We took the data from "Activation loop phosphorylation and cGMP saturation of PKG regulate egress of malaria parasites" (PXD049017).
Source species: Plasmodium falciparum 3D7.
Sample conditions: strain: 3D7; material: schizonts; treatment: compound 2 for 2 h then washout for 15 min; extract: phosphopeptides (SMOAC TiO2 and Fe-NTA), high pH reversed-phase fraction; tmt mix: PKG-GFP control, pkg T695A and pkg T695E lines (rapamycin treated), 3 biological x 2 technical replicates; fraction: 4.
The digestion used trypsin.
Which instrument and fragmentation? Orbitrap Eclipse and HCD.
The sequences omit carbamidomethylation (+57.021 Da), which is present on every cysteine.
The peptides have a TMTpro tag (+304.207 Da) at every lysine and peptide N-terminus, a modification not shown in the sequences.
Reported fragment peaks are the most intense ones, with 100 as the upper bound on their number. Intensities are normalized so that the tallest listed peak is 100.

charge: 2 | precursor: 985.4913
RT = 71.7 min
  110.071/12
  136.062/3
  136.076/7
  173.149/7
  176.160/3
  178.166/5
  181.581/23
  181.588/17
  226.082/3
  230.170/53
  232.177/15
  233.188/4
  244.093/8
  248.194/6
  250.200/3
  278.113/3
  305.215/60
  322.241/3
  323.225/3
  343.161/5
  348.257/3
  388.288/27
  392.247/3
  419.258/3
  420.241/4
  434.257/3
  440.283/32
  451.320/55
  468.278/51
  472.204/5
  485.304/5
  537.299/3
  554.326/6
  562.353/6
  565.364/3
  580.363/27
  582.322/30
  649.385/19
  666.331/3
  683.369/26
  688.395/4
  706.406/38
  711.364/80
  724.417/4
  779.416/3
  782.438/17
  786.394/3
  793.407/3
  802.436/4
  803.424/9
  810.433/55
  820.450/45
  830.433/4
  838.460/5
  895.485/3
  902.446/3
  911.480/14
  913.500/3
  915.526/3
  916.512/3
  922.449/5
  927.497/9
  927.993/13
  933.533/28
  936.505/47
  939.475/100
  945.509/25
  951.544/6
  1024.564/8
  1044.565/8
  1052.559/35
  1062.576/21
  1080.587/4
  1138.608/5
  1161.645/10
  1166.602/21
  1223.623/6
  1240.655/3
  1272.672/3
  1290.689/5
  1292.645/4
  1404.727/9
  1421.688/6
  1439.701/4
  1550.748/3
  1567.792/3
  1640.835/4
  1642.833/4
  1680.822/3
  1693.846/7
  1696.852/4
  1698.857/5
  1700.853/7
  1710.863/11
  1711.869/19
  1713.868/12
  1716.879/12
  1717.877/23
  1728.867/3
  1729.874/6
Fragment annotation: [(451.320, "y1"), (580.363, "y2"), (468.278, "b1"), (582.322, "b2"), (711.364, "b3"), (810.433, "b4"), (939.475, "b5"), (1052.559, "b6"), (1166.602, "b7"), (1223.623, "b8"), (562.353, "y2-H2O"), (649.385, "y3-H3PO4"), (706.406, "y4-H3PO4"), (820.450, "y5-H3PO4"), (933.533, "y6-H3PO4"), (1062.576, "y7-H3PO4"), (1161.645, "y8-H3PO4"), (1290.689, "y9-H3PO4"), (1404.727, "y10-H3PO4"), (793.407, "b4-NH3"), (922.449, "b5-NH3"), (1292.645, "b9-H3PO4"), (1421.688, "b10-H3PO4"), (440.283, "a1"), (554.326, "a2"), (683.369, "a3"), (782.438, "a4"), (911.480, "a5"), (1024.564, "a6"), (1138.608, "a7"), (936.505, "prec-H3PO4(2+)"), (226.082, "int. NE-H2O"), (244.093, "int. NE"), (343.161, "int. NEV"), (472.204, "int. NEVE"), (136.076, "imm Y"), (305.215, "cleaved tag")]
ID: YNEVEINGS[+79.9663]EK [99%]
Chemical formula: C70[13C]14H135N16[15N]4O31P
Error: -0.5 ppm
Matched intensity: 66%
Bond coverage: 10 of 10
Protein's organism: Plasmodium falciparum
Neutral mass: 1968.968 Da